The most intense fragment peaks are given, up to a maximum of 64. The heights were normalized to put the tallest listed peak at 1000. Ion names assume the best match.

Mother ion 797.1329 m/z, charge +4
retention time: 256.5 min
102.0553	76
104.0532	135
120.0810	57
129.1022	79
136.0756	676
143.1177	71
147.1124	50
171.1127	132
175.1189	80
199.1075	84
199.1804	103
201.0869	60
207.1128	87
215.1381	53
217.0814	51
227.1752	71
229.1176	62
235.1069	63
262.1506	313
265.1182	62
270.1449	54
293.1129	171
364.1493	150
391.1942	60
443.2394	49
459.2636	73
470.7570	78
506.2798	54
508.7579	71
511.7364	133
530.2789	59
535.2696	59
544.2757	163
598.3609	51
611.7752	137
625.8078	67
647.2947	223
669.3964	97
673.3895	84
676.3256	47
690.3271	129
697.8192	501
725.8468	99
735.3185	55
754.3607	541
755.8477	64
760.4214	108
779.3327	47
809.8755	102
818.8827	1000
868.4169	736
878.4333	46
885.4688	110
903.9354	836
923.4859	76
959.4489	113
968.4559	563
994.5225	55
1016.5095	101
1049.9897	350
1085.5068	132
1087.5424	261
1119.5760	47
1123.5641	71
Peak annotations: 102.0553 immonium E | 104.0532 immonium M | 136.0756 immonium Y | 171.1127 a2 | 175.1189 y1 | 199.1075 b2 | 201.0869 int. EA | 207.1128 int. AY-CO | 215.1381 int. LT | 217.0814 int. SE | 229.1176 int. VE | 235.1069 int. AY | 262.1506 y2 | 265.1182 int. YE-CO | 270.1449 b3 | 293.1129 int. YE | 364.1493 int. AYE | 391.1942 y3 | 443.2394 b9++ | 508.7579 b10++ | 511.7364 y9++ | 535.2696 b11-H2O++ | 544.2757 b11++ | 598.3609 b6 | 611.7752 y11++ | 625.8078 b12++ | 647.2947 y12++ | 669.3964 b7 | 690.3271 b13++ | 697.8192 y13++ | 725.8468 b14++ | 754.3607 y14++ | 809.8755 y15-H2O++ | 818.8827 y15++ | 868.4169 y16++ | 885.4688 b9 | 903.9354 y17++ | 959.4489 y18-H2O++ | 968.4559 y18++ | 1016.5095 b10 | 1049.9897 y19++ | 1085.5068 y20++ | 1087.5424 b11
Sequence: TPASKIASEMAYEAVELTAAEMRGTGEESR, firm
Calculated monoisotopic mass: 3184.5016 Da; Precursor error: +0.3 ppm; Bonds covered: 19 of 29; Protein's organism: Homo sapiens; Neutral mass: 3184.502 Da

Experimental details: In terms of species, the sample is from Homo sapiens. Experimental condition: material: ejaculated spermatozoa. Digested with trypsin. Fragmented using HCD.